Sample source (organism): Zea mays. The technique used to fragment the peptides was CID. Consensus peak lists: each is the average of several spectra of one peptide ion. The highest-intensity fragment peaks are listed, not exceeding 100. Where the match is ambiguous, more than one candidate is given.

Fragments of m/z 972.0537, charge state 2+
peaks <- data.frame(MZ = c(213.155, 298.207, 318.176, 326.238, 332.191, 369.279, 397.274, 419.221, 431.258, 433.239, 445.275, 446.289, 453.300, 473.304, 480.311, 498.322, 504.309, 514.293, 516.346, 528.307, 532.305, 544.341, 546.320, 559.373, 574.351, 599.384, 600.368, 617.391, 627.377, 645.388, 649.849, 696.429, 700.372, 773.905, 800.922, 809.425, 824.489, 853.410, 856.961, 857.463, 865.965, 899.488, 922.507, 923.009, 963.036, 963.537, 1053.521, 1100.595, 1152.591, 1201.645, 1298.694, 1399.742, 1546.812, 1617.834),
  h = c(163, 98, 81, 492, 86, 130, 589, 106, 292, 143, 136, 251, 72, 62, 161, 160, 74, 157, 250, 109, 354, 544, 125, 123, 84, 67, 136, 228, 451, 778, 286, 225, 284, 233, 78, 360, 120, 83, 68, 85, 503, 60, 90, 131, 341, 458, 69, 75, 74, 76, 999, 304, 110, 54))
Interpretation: VLLAFTPTEFQHLSIVK (near certain, 99%)
Mods: none
Explained intensity: 79%
Bond coverage: 12 of 16
Interpreted peaks: 213.155 (b2) | 298.207 (LLA internal) | 326.238 (b3) | 332.191 (LAF internal) | 369.279 (a4) | 397.274 (b4) | 433.239 (LAFT internal) | 445.275 (LLAF internal) | 446.289 (y4) | 516.346 (a5) | 544.341 (b5) | 559.373 (y5) | 617.391 (a6) | 627.377 (b6-H2O) | 645.388 (b6) | 649.849 (y11++) | 696.429 (y6) | 700.372 (y12++) | 773.905 (y13++) | 809.425 (y14++) | 824.489 (y7) | 856.961 (y15-H2O++) | 857.463 (y15-H2O++ isotope) | 865.965 (y15++) | 922.507 (y16++) | 923.009 (y16++ isotope) | 963.036 (p-H2O++) | 963.537 (p-H2O++ isotope) | 1100.595 (y9) | 1201.645 (y10) | 1298.694 (y11) | 1399.742 (y12) | 1546.812 (y13) | 1617.834 (y14)